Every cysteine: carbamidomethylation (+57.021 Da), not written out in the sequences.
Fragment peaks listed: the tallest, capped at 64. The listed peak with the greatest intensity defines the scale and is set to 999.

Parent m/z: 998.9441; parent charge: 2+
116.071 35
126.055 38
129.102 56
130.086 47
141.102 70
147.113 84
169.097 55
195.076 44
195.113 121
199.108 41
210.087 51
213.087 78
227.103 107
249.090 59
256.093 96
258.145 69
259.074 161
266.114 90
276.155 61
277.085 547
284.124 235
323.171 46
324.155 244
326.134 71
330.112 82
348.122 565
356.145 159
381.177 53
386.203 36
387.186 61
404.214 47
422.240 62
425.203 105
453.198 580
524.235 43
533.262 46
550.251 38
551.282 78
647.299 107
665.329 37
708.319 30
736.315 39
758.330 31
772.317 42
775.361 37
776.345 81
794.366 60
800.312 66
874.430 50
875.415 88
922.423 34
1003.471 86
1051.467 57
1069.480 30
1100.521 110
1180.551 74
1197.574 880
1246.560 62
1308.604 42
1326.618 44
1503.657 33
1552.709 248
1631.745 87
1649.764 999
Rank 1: M(ox)EAPPEEPPQVENEQEK
Reliability: very high, 99%
Modified residues: oxidation on M1
Calculated mass: 1995.8732 Da
Precursor mass error: +0.2 ppm
Matched intensity: 88%
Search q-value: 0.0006
Protein match: SFRICE_003853 (LOC118261866, A0A2H1VC79)
Residues: 103-119
Observed mass: 1995.874 Da
Residues the ladder does not order: M1-E2, P5-E6
Peaks accounted for:
147.113: y1
276.155: y2
404.214: y3
533.262: y4
647.299: y5
776.345: y6
875.415: y7
1003.471: y8
1100.521: y9
1197.574: y10
1326.618: y11
1552.709: y13
1649.764: y14
277.085: b2
348.122: b3
800.312: b7
129.102: y1-H2O
130.086: y1-NH3
258.145: y2-H2O
386.203: y3-H2O
387.186: y3-NH3
758.330: y6-H2O
1180.551: y10-NH3
1308.604: y11-H2O
1631.745: y14-H2O
213.087: b2-CH4SO
259.074: b2-H2O
284.124: b3-CH4SO
330.112: b3-H2O
381.177: b4-CH4SO
736.315: b7-CH4SO
249.090: a2
772.317: a7
141.102: internal AP-CO
169.097: internal AP
195.113: internal PP
199.108: internal PE-CO
227.103: internal PE
323.171: internal PPQ
324.155: internal PPE
356.145: internal PEE
422.240: internal PPQV
453.198: internal PPEE
550.251: internal PPEEP
551.282: internal PPQVE
665.329: internal PPQVEN

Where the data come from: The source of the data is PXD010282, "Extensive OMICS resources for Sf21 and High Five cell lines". Species listed for the study: Spodoptera frugiperda and Trichoplusia ni. Sample conditions: strain: Sf21; material: cells; extract: tryptic peptides, high pH reversed-phase prefractionated; method: MaxQuant Andromeda peak list, HCD FTMS. Protein digestion was performed with trypsin. Charge deconvolution was applied to those fragments whose charge was readable.